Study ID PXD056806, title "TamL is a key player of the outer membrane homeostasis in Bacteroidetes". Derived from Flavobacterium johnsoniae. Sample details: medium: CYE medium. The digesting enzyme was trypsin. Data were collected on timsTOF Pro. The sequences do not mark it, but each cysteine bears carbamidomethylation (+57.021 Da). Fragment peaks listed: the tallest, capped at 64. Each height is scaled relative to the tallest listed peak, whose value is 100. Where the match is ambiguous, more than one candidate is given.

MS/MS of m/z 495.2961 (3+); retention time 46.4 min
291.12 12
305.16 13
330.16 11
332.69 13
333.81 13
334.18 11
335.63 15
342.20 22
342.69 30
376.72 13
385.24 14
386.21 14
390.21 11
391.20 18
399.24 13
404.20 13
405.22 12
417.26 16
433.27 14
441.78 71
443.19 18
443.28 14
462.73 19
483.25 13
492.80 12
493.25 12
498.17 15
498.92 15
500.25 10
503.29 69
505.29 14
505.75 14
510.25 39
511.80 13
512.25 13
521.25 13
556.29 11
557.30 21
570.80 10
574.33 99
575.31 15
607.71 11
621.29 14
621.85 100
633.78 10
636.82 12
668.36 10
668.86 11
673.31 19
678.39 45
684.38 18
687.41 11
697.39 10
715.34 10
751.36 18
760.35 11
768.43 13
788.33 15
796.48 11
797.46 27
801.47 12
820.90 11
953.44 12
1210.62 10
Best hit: KIGRNDLLAGIASR (90%)
Share of listed intensity explained: 38%
Cleavages seen: 6 of 13
Protein match: Outer membrane receptor for ferrienterochelin and colicins (SAMN05444388_108106, A0A1M5RDD6)
Taxon: Flavobacterium johnsoniae
Observed mass: 1482.866 Da
Stretches of unproven order: G3-D6, G10-R14
Fragment annotation:
291.12 12 ?
305.16 13 ?
330.16 11 ?
332.69 13 ?
333.81 13 ?
334.18 11 b6-NH3++
335.63 15 ?
342.20 22 int(DLL)
342.69 30 b6++
376.72 13 ?
385.24 14 ?
386.21 14 ?
390.21 11 ?
391.20 18 ?
399.24 13 b7++
404.20 13 ?
405.22 12 ?
417.26 16 ?
433.27 14 ?
441.78 71 ?
443.19 18 ?
443.28 14 ?
462.73 19 ?
483.25 13 ?
492.80 12 ?
493.25 12 ?
498.17 15 ?
498.92 15 ?
500.25 10 ?
503.29 69 y5
505.29 14 ?
505.75 14 ?
510.25 39 ?
511.80 13 ?
512.25 13 ?
521.25 13 ?
556.29 11 ?
557.30 21 y6-NH3
570.80 10 ?
574.33 99 y6
575.31 15 ?
607.71 11 ?
621.29 14 ?
621.85 100 y12++
633.78 10 ?
636.82 12 ?
668.36 10 ?
668.86 11 ?
673.31 19 ?
678.39 45 y13++
684.38 18 b6
687.41 11 y7
697.39 10 ?
715.34 10 ?
751.36 18 ?
760.35 11 ?
768.43 13 ?
788.33 15 ?
796.48 11 ?
797.46 27 b7
801.47 12 ?
820.90 11 ?
953.44 12 ?
1210.62 10 ?